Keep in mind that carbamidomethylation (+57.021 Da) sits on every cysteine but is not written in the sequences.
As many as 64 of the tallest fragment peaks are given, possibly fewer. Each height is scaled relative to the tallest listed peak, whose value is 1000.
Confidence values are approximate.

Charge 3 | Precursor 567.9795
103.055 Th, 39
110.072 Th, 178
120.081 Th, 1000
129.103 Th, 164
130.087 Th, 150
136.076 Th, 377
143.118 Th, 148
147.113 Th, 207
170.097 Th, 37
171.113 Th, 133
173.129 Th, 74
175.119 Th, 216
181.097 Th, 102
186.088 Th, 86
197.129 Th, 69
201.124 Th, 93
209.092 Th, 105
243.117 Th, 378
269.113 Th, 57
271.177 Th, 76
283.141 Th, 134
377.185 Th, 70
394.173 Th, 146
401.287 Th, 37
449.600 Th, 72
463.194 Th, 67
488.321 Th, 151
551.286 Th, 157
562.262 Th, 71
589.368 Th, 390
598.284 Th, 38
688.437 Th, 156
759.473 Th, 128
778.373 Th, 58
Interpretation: EPGQSVPTFAVTSLLR (confidence 0.90)
Modifications: none
Molecular formula: C76H124N20O24
Monoisotopic mass: 1700.9097 Da
Share of listed intensity explained: 60%
Cleavages seen: 7 of 15
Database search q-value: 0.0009
Observed mass: 1700.917 Da
Fragment assignments:
  120.081 imm(F)
  143.118 internal AV-CO
  171.113 internal AV
  173.129 internal VT-CO
  175.119 y_1
  186.088 internal GQ
  197.129 internal VP
  201.124 internal VT
  209.092 b_2-H2O
  271.177 y_2-NH3
  283.141 internal PGQ
  394.173 b_4-H2O
  401.287 y_3
  488.321 y_4
  589.368 y_5
  598.284 b_6
  688.437 y_6
  759.473 y_7
  778.373 b_8-H2O

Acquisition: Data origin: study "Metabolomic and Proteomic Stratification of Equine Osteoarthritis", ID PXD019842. Organism(s): Equus caballus. Protein cleavage by trypsin. Measured on Q Exactive.